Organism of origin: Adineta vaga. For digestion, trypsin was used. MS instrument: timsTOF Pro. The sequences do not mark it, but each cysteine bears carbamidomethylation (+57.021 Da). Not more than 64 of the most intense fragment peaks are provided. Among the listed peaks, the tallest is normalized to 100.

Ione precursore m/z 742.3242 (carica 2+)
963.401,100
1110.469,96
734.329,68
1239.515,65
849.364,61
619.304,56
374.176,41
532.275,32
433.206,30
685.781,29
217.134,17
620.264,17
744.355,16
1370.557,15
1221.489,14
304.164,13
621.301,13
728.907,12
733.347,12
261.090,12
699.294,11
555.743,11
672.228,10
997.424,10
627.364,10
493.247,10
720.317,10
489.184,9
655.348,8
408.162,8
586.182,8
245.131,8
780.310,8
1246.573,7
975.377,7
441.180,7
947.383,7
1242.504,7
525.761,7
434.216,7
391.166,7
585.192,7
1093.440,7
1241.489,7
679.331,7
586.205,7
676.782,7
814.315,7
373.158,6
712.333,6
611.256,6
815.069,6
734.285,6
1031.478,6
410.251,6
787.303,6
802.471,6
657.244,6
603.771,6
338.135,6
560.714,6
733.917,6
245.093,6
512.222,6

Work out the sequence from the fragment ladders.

Precursor m/z 742.3242 at 2+ works out to 1482.634 Da neutral mass.

y series, C-terminal residue first, counted from water plus a proton (19.018):
y2 304.164: +285.146 = perhaps E + R, or V + W (order unknown)
y3 433.206: +129.042 = E
y4 532.275: +99.069 = V
y5 619.304: +87.029 = S
y6 734.329: +115.025 = D
y7 849.364: +115.035 = D
y8 963.401: +114.037 = N
y9 1110.469: +147.068 = F
y10 1239.515: +129.046 = E
y11 1370.557: +131.042 = M
Interval from the last y ion to the full peptide (MH+): 113.08 = L/I

We read the b series from the N-terminus, starting from a proton (1.007):
b2 245.131: +244.124 = perhaps F + P, or L/I + M (order unknown)
b3 374.176: +129.045 = E

From these steps alone: LMEFNDDSVE{285.146}. Mass does not tell L from I, so L stands for either.

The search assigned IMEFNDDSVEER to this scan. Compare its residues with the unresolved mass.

ER weighs 285.144, for the gap of 285.146.
Calculated mass 1482.630 Da; observed 1482.634 Da.

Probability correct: 99%
Peak identities:
  304.164 y2
  433.206 y3
  532.275 y4
  619.304 y5
  734.329 y6
  849.364 y7
  963.401 y8
  1110.469 y9
  555.743 y9^2
  1239.515 y10
  620.264 y10^2
  1370.557 y11
  685.781 y11^2
  245.131 b2
  374.176 b3
  1093.440 y9-NH3
  1221.489 y10-H2O
  611.256 y10-H2O^2
  676.782 y11-H2O^2
  217.134 a2
  261.090 int(ME)
  408.162 int(MEF)